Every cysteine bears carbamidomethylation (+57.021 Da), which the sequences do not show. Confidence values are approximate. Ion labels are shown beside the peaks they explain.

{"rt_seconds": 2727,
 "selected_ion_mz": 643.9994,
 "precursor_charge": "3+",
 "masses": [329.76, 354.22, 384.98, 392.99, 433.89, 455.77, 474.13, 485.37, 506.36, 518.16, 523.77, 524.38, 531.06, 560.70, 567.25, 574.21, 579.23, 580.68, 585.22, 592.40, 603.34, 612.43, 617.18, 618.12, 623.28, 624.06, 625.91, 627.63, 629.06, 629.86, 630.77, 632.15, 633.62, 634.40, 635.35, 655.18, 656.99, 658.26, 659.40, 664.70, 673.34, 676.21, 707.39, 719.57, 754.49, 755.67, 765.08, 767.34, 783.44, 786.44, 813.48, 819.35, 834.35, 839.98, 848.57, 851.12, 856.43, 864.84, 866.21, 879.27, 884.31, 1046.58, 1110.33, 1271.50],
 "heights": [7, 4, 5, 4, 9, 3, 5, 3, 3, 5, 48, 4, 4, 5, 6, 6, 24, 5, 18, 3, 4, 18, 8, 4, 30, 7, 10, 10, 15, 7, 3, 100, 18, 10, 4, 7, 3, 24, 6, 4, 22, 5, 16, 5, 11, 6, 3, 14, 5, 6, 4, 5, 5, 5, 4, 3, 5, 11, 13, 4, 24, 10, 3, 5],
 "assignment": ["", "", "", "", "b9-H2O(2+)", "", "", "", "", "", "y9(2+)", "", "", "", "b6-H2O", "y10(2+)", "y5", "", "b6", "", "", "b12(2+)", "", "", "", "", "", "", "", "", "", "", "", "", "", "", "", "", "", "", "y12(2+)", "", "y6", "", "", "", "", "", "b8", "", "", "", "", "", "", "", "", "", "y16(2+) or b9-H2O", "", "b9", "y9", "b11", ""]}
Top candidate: TPEASVPTTPELQPFTSK 90%
Modified residues: none; Elemental formula: C86H136N20O30; Calculated monoisotopic mass: 1928.9731 Da; Precursor mass error: +1.7 ppm; Share of listed intensity explained: 34%; Protein: Mediator of DNA damage checkpoint protein 1 (Mdc1, Q5PSV9); Protein positions: 1290-1307; Neutral mass: 1928.976 Da

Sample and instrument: The material is from Mus musculus. Part of a tissue atlas of mouse protein expression and phosphorylation across nine tissues. These runs hold brain protein expression profiled by GeLC-MS, with 12 gel slices, and testis phosphoproteome profiled by SCX fractionation and IMAC enrichment, with 12 fractions each injected twice. Sample conditions: run type: fraction series; material: testis; extract: phosphopeptides, SCX-IMAC enrichment; fraction: 6. Proteins were cut into peptides with trypsin. Mass spectrometer: LTQ Orbitrap. Fragmentation method: CID. Fragments were measured at unit resolution, so match them within 0.5 m/z.